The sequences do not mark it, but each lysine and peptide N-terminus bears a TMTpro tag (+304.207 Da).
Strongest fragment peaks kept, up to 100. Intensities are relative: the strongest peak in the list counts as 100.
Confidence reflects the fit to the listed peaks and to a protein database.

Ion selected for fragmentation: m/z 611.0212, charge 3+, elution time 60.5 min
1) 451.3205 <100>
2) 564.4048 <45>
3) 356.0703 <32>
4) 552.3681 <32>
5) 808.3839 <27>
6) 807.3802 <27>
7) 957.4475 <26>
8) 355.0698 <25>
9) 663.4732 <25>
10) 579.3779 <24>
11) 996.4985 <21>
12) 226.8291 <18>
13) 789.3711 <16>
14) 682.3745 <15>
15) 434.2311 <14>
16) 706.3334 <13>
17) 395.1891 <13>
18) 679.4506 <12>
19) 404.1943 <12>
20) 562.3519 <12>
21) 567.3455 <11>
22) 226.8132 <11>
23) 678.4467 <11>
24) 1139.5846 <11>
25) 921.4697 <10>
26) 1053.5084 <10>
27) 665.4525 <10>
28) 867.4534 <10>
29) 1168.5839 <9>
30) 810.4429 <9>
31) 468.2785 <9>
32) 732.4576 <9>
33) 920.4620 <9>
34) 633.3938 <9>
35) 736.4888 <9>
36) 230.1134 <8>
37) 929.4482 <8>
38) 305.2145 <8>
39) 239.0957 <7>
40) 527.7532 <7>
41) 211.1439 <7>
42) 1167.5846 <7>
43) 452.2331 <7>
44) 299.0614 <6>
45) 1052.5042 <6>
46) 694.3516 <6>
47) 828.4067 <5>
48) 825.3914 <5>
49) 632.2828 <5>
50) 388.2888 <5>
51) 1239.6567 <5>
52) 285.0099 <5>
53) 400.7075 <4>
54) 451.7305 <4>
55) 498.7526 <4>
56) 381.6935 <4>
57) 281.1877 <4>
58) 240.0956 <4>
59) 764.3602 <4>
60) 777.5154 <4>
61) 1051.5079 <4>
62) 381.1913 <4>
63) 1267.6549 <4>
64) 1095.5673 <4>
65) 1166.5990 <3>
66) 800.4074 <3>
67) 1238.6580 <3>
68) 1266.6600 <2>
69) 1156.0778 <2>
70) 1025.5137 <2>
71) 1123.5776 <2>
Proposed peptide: YVDQGEVAITK, 0.99
Modifications: only the fixed ones | Formula: C70[13C]14H137N15[15N]4O25 | Calculated monoisotopic mass: 1830.0384 Da | Matched intensity: 28% | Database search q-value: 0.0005 | From protein: UDP-glucose 4-epimerase (capE, Q6MME2) | Precursor neutral mass: 1830.042 Da | Residues the ladder does not order: Q4-G5
Explained peaks: 451.32 -> y1; 552.37 -> y2; 996.50 -> b6; 682.37 -> b3; 567.35 -> b2; 665.45 -> y3; 867.45 -> b5; 468.28 -> b1; 736.49 -> y4; 305.21 -> tag ion; 1095.57 -> b7; 1166.60 -> b8
Likely also present: DDGNTIMVVQK (3+), giving 579.38 -> y2; 678.45 -> y3; 706.33 -> b4; 777.52 -> y4; 807.38 -> b5; 920.46 -> b6; 1051.51 -> b7

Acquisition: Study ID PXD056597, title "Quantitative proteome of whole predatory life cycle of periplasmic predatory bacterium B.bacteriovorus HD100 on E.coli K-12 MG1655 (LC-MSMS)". The sample analysed here came from Bdellovibrio bacteriovorus HD100. Conditions of this sample: strain: HD100 and K-12 MG1655; material: cell pellet; genotype: wild type; medium: Ca/HEPES buffer. The protease here was trypsin. Instrument of acquisition: Orbitrap Fusion Lumos.